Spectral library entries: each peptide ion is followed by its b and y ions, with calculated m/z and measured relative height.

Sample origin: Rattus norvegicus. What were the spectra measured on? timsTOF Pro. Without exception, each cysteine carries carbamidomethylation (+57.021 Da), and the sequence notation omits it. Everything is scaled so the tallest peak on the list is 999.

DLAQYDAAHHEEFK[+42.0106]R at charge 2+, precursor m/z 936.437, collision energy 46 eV
<pre>
229.118 (426) (b2)
300.155 (367) (b3)
428.214 (426) (b4)
492.293 (793) (y3)
591.277 (367) (b5)
621.336 (610) (y4)
706.304 (485) (b6)
750.378 (353) (y5)
777.341 (235) (b7)
848.378 (419) (b8)
887.437 (999) (y6)
985.437 (103) (b9)
1024.496 (294) (y7)
1095.533 (353) (y8)
1122.496 (419) (b10)
1166.570 (73) (y9)
1281.597 (323) (y10)
1444.660 (213) (y11)
</pre>

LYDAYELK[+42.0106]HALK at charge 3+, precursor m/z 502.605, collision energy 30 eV
<pre>
260.197 (400) (y2)
331.234 (558) (y3)
392.182 (475) (b3)
440.766 (999) (y7++)
468.293 (391) (y4)
615.330 (508) (y10++)
638.398 (366) (y5)
696.862 (766) (y11++)
751.482 (458) (y6)
755.325 (291) (b6)
880.525 (708) (y7)
1043.588 (391) (y8)
1114.625 (100) (y9)
1229.652 (275) (y10)
1246.610 (108) (b10)
</pre>

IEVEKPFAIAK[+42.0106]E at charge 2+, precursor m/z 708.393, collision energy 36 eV
<pre>
243.134 (370) (b2)
318.166 (999) (y2)
342.202 (410) (b3)
389.203 (839) (y3)
471.245 (400) (b4)
502.287 (325) (y4)
573.324 (185) (y5)
599.340 (355) (b5)
696.393 (305) (b6)
720.393 (604) (y6)
817.445 (380) (y7)
843.461 (295) (b7)
914.498 (529) (b8)
945.540 (275) (y8)
1027.582 (599) (b9)
1074.583 (225) (y9)
1098.619 (380) (b10)
1173.651 (95) (y10)
1268.725 (45) (b11)
1302.694 (55) (y11)
</pre>

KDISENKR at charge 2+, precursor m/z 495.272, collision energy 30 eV
<pre>
357.213 (407) (b3)
417.257 (351) (y3)
546.299 (296) (y4)
573.288 (154) (b5)
633.331 (387) (y5)
746.416 (999) (y6)
815.426 (245) (b7)
861.442 (794) (y7)
</pre>

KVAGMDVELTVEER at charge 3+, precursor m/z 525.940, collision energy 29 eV
<pre>
299.208 (417) (b3)
304.162 (455) (y2)
351.186 (630) (b7++)
415.707 (43) (b8++)
433.204 (668) (y3)
487.270 (85) (b5)
532.273 (729) (y4)
545.275 (194) (y9++)
602.297 (483) (b6)
633.320 (999) (y5)
701.350 (246) (b13++)
701.365 (360) (b7)
746.404 (398) (y6)
830.408 (407) (b8)
875.447 (677) (y7)
943.492 (232) (b9)
1089.542 (407) (y9)
</pre>

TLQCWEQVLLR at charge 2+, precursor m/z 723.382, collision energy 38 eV
<pre>
288.203 (842) (y2)
343.198 (999) (b3)
500.355 (719) (y4)
503.228 (330) (b4)
628.414 (429) (y5)
757.457 (619) (y6)
818.350 (314) (b6)
943.536 (297) (y7)
1045.477 (545) (b8)
1103.567 (446) (y8)
</pre>

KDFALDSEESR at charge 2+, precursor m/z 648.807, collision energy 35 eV
<pre>
391.198 (577) (b3)
462.235 (758) (b4)
520.236 (422) (y4)
575.319 (241) (b5)
607.268 (310) (y5)
690.346 (810) (b6)
722.295 (551) (y6)
835.379 (715) (y7)
906.416 (698) (y8)
906.420 (301) (b8)
1035.463 (465) (b9)
1053.485 (999) (y9)
1168.512 (327) (y10)
</pre>

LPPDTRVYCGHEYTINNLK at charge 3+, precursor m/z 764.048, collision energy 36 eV
<pre>
260.197 (938) (y2)
374.240 (612) (y3)
488.283 (683) (y4)
865.478 (571) (y7)
934.460 (999) (y15++)
958.952 (438) (b16++)
991.973 (887) (y16++)
1015.973 (754) (b17++)
1040.500 (887) (y17++)
1102.535 (377) (b9)
</pre>

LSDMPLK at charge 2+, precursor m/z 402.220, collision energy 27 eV
<pre>
260.197 (438) (y2)
316.150 (464) (b3)
357.250 (999) (y3)
488.290 (522) (y4)
603.317 (464) (y5)
690.349 (731) (y6)
</pre>

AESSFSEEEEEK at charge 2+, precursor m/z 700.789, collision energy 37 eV
<pre>
405.198 (686) (y3)
522.219 (305) (b5)
534.241 (480) (y4)
792.326 (206) (y6)
879.358 (572) (y7)
1026.426 (366) (y8)
1113.458 (999) (y9)
1200.490 (191) (y10)
</pre>